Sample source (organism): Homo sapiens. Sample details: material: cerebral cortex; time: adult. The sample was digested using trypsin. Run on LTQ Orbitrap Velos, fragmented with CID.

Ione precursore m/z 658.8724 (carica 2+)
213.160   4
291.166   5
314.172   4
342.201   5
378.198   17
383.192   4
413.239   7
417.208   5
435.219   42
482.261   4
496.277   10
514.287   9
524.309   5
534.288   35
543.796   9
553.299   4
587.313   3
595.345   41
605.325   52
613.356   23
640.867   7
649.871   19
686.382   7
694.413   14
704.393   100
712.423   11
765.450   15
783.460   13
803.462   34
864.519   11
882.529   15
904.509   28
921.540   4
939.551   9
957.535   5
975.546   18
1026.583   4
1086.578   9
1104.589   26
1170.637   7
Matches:
  VLQ(deam)ATVVAVGSGSK | 99%
Modifications: deamidation on Q3
Matched intensity: 96%
Bonds covered: 11 of 13
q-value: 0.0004
Precursor neutral mass: 1315.730 Da
Explained peaks:
b(2): 213.160
y(3): 291.166
int. LQ(deam)A: 314.172
b(3): 342.201
y(4): 378.198
b(4): 413.239
y(5)-H2O: 417.208
y(5): 435.219
b(5)-H2O: 496.277
b(5): 514.287
y(6): 534.288
y(12)-H2O^2: 543.796
y(7)-H2O: 587.313
b(6)-H2O: 595.345
y(7): 605.325
b(6): 613.356
parent-H2O^2: 649.871
y(8)-H2O: 686.382
b(7)-H2O: 694.413
y(8): 704.393
b(7): 712.423
b(8)-H2O: 765.450
b(8): 783.460
y(9): 803.462
b(9)-H2O: 864.519
b(9): 882.529
y(10): 904.509
b(10)-H2O: 921.540
b(10): 939.551
y(11)-H2O: 957.535
y(11): 975.546
b(11): 1026.583
y(12)-H2O: 1086.578
y(12): 1104.589
b(13): 1170.637